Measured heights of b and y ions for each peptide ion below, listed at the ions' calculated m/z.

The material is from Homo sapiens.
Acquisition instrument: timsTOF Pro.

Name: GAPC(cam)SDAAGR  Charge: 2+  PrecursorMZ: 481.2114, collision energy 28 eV
303.178=54 "y3"
489.242=70 "y5"
576.274=64 "y6"
736.304=64 "y7"
833.357=100 "y8"

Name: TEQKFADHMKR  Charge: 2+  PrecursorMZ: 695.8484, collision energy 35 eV
231.098=91 "b2"
303.214=90 "y2"
634.320=78 "b5"
686.340=94 "y5"
757.377=93 "y6"
904.446=90 "y7"
957.442=100 "b8"

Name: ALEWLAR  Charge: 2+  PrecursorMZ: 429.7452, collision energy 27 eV
246.156=70 "y2"
359.240=49 "y3"
500.250=33 "b4"
545.319=100 "y4"
613.334=44 "b5"
674.362=77 "y5"
787.446=73 "y6"

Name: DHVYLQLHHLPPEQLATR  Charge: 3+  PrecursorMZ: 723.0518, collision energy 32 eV
253.093=73 "b2"
352.162=62 "b3"
456.251=49 "y8(2+)"
515.225=43 "b4"
572.288=52 "b9(2+)"
581.322=64 "y10(2+)"
628.309=53 "b5"
628.830=62 "b10(2+)"
706.394=43 "y12(2+)"
717.389=30 "y6"
725.883=5 "b12(2+)"
756.367=44 "b6"
770.423=19 "y13(2+)"
814.442=39 "y7"
826.965=66 "y14(2+)"
854.434=53 "b14(2+)"
869.452=34 "b7"
908.497=29 "y15(2+)"
911.495=100 "y8"
958.031=94 "y16(2+)"
1024.579=27 "y9"
1143.569=6 "b9"
1161.637=18 "y10"

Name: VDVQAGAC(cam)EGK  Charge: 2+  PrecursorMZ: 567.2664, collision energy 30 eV
215.103=47 "b2"
442.230=51 "b4"
493.208=46 "y4"
564.245=72 "y5"
570.288=43 "b6"
621.266=100 "y6"
641.325=57 "b7"
692.303=60 "y7"
820.362=72 "y8"
919.430=34 "y9"
1034.457=40 "y10"

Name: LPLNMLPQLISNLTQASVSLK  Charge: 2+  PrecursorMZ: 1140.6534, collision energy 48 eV
569.312=100 "b5"
682.396=70 "b6"
732.425=82 "y7"
779.448=82 "b7"
833.473=87 "y8"
907.507=80 "b8"
1020.591=76 "b9"
1147.632=83 "y11"
1260.716=69 "y12"
1598.911=87 "y15"

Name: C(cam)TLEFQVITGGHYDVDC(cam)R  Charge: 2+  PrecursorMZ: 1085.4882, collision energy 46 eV
262.086=100 "b2"
335.150=87 "y2"
450.177=80 "y3"
504.212=61 "b4"
549.245=87 "y4"
651.281=70 "b5"
664.272=69 "y5"
779.339=52 "b6"
827.335=44 "y6"
878.408=28 "b7"
964.394=59 "y7"
991.492=22 "b8"
1078.437=55 "y9"
1179.485=8 "y10"
1292.569=63 "y11"
1343.641=61 "b12"
1391.637=32 "y12"

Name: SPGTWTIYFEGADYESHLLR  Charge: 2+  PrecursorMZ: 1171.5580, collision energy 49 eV
625.378=82 "y5"
630.288=82 "b6"
743.372=100 "b7"
906.436=22 "b8"
1032.511=88 "y8"
1053.504=38 "b9"
1103.548=58 "y9"
1160.569=48 "y10"
1182.547=60 "b10"
1289.612=29 "y11"
1310.605=62 "b12"
1436.680=32 "y12"

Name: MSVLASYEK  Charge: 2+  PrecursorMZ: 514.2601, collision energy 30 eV
276.155=97 "y2"
431.232=34 "b4"
439.219=76 "y3"
526.251=61 "y4"
597.288=59 "y5"
710.372=100 "y6"
809.440=29 "y7"
896.472=41 "y8"

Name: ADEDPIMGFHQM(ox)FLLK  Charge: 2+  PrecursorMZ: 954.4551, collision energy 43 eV
260.197=67 "y2"
373.281=64 "y3"
520.349=52 "y4"
641.278=100 "b6"
667.385=38 "y5"
1079.571=53 "y8"
1267.633=63 "y10"

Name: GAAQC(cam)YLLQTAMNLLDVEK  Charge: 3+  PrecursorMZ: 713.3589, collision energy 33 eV
490.251=69 "y4"
603.335=59 "y5"
651.256=85 "b6"
830.462=74 "y7"
961.502=100 "y8"
1032.539=45 "y9"
1133.587=20 "y10"
1261.646=81 "y11"

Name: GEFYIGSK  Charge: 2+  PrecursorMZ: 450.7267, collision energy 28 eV
291.166=38 "y3"
404.250=100 "y4"
497.203=20 "b4"
567.314=24 "y5"
714.382=52 "y6"
843.425=18 "y7"

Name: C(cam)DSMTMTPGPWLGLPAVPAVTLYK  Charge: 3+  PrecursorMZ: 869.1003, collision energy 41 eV
423.260=64 "y3"
529.816=100 "y10(2+)"
791.466=33 "y7"
890.535=69 "y8"
961.572=46 "y9"
1058.625=42 "y10"
1171.708=75 "y11"
1228.730=23 "y12"
1341.814=44 "y13"